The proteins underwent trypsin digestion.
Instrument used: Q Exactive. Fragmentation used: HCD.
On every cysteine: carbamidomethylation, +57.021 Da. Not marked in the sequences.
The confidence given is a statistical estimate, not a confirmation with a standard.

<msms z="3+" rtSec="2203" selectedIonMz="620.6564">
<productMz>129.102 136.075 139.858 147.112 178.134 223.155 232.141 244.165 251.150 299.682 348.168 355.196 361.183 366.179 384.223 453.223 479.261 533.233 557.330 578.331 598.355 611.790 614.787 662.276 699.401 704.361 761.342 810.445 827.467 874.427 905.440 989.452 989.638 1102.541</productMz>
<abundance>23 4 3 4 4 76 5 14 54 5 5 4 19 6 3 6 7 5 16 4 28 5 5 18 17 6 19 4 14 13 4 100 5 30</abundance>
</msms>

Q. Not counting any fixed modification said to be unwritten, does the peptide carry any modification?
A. Yes, namely oxidation on M6.

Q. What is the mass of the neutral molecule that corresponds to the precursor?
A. 1858.947 Da, found by subtracting 1.00728 from the m/z and multiplying the difference by 3.

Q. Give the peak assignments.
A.
y1 +K	147.112
y2 +P	244.165
y6	598.355
y6(2+)	299.682
y7 +T	699.401
y8 +Q	827.467
b5	557.330
b6 +M[Oxidation]	704.361
b8 +NS	905.440
b8(2+)	453.223
y1-H2O	129.102
y4-H2O	384.223
y8-NH3	810.445
internal TPVG	355.196

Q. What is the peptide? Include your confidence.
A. KTEVVM[Oxidation]NSQQTPVGTPK
Posterior probability: 99%

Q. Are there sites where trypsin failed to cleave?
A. Missed after K1; count 1.

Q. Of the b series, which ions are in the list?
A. b5, b6 and b8.

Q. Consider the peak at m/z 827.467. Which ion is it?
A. Identity of m/z 827.467: y8 - the last 8 residues (QTPVGTPK), charge 1+.